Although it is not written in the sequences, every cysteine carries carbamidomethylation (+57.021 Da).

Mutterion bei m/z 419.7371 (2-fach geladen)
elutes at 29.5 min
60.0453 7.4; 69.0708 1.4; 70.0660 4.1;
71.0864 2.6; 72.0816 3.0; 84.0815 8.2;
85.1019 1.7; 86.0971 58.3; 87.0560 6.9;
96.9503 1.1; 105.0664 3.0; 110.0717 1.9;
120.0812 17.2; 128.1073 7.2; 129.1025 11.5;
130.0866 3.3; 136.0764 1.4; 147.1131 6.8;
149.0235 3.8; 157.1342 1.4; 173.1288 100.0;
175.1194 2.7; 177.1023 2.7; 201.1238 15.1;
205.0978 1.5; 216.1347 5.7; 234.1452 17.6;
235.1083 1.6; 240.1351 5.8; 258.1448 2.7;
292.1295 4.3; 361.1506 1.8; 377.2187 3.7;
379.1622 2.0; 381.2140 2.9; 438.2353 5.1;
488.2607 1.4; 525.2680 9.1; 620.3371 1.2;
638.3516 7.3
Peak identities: 60.0453 (a1), 84.0815 (K-NH3 immonium), 86.0971 (L/I immonium), 120.0812 (F immonium), 129.1025 (y1-H2O), 130.0866 (y1-NH3), 147.1131 (y1), 173.1288 (a2), 177.1023 (internal GF-CO), 201.1238 (b2), 205.0978 (internal GF), 216.1347 (y2-H2O), 234.1452 (y2), 235.1083 (internal FS), 240.1351 (internal LSG-H2O), 258.1448 (internal LSG), 292.1295 (internal SGF), 379.1622 (internal SGFS), 381.2140 (y3), 438.2353 (y4), 525.2680 (y5), 620.3371 (y6-H2O), 638.3516 (y6)
Possible identities:
  SILSGFSK | 0.50
  SLLSGFSK | 0.50
The I/L forms fit the peaks equally well.

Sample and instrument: The protease here was trypsin. The data were collected using HCD fragmentation.